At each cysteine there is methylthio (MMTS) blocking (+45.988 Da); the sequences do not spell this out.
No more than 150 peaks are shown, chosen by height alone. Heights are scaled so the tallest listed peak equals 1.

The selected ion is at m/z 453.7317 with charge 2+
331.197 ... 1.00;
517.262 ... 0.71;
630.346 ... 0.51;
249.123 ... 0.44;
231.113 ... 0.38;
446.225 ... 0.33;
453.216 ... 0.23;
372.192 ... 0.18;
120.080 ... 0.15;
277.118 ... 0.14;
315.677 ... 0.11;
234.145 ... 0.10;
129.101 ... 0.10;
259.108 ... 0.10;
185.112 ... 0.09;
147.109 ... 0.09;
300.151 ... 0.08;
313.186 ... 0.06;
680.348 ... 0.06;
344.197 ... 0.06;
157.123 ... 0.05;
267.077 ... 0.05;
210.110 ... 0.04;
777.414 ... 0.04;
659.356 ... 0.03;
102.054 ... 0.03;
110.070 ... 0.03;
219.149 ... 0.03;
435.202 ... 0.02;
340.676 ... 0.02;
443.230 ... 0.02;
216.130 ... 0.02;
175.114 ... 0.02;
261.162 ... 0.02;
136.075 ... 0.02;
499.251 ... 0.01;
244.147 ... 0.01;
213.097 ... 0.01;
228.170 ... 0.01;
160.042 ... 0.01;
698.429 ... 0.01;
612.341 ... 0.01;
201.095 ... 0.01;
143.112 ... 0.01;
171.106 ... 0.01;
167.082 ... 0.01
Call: EFLADPSK
Match probability: 99%
PTMs: none; Calculated monoisotopic mass: 905.4494 Da; Precursor error: -0.7 ppm; Bond coverage: 6 of 7; Measured neutral mass: 905.449 Da
Matched peaks: a1 = 102.054, Imm-F = 120.080, y1-H2O = 129.101, y2 = 234.145, a2 = 249.123, b2-H2O = 259.108, FL internal = 261.162, b2 = 277.118, y3-H2O = 313.186, y6++ = 315.677, y3 = 331.197, b3-H2O = 372.192, b4-H2O = 443.230, y4 = 446.225, y5-H2O = 499.251, y5 = 517.262, y6-H2O = 612.341, y6 = 630.346, y7 = 777.414

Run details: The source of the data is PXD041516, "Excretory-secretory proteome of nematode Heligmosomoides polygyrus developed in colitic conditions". Species sampled: Heligmosomoides polygyrus bakeri. Sample details: material: excretory-secretory products; time: L4 stage (6 days post infection). Proteolysis: trypsin. Note that the instrument was LTQ Orbitrap Elite.